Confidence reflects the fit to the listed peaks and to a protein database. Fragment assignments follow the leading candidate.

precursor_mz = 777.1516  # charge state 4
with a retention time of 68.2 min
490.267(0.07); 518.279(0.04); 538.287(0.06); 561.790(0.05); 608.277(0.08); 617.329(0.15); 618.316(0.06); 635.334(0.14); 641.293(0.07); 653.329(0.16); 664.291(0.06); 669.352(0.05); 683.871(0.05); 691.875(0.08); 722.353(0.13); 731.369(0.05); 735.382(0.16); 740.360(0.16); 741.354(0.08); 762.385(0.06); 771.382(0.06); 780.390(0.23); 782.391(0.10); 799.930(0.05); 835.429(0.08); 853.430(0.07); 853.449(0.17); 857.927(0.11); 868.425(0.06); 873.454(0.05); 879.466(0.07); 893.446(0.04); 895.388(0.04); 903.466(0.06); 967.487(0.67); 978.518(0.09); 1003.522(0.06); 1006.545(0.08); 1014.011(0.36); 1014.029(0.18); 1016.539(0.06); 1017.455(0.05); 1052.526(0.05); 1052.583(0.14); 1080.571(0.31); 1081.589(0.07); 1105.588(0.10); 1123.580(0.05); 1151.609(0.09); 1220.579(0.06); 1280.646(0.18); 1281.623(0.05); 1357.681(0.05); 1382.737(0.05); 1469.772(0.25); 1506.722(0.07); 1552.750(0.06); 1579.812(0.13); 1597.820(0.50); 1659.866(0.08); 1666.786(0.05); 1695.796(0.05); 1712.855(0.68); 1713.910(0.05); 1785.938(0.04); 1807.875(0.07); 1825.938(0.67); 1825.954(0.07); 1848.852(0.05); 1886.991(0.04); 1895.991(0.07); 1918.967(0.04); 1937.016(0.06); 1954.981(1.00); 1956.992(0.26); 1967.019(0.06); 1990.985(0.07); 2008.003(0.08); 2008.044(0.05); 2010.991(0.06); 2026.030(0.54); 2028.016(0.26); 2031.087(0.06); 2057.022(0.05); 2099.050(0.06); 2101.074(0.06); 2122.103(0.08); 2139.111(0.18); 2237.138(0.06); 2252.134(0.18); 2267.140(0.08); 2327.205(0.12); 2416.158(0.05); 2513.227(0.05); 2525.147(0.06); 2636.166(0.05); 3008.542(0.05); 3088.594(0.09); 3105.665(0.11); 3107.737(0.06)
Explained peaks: y6 = 617.33 | y7 +Y = 780.39 | y8 +V = 879.47 | y10^2 +DK = 561.79 | y11^2 +F = 635.33 | y12 +L = 1382.74 | y12^2 = 691.88 | y13 +S = 1469.77 | y13^2 = 735.38 | y14 +Q = 1597.82 | y15 +D = 1712.86 | y16 +L = 1825.94 | y17 +E = 1954.98 | y18 +A = 2026.03 | y19 +L = 2139.11 | b4 = 490.27 | b5 +Y = 653.33 | b6 +S = 740.36 | b7 +L = 853.45 | b8 +N = 967.49 | b9 +L = 1080.57 | b10 +A = 1151.61 | b11 +E = 1280.65 | b18 = 2099.05 | y7-H2O = 762.39 | y14-H2O = 1579.81 | y15-NH3 = 1695.80 | y18-H2O = 2008.00 | y19-NH3 = 2122.10 | b6-H2O = 722.35 | b7-H2O = 835.43 | b15-H2O^2 = 853.43 | b17-NH3 = 1967.02 | b24-H2O^2 = 1357.68 | a9 = 1052.58
Interpretation: VKDFYSLNLAELDQSLFDKVYGEGNIK (confidence 0.99)
Mods: none | Elemental formula: C142H217N33O45 | Calculated monoisotopic mass: 3104.5706 Da | Explained intensity: 60% | Cleavages seen: 18 of 26 | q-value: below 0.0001 | From protein: Trigger factor (D1631_06480, A0A3M7LB21) | Measured neutral mass: 3104.577 Da

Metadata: The material is from Chryseobacterium nematophagum. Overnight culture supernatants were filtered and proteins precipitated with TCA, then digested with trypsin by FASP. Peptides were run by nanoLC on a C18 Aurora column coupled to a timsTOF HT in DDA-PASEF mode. The proteins were cleaved with trypsin. Source instrument: timsTOF HT.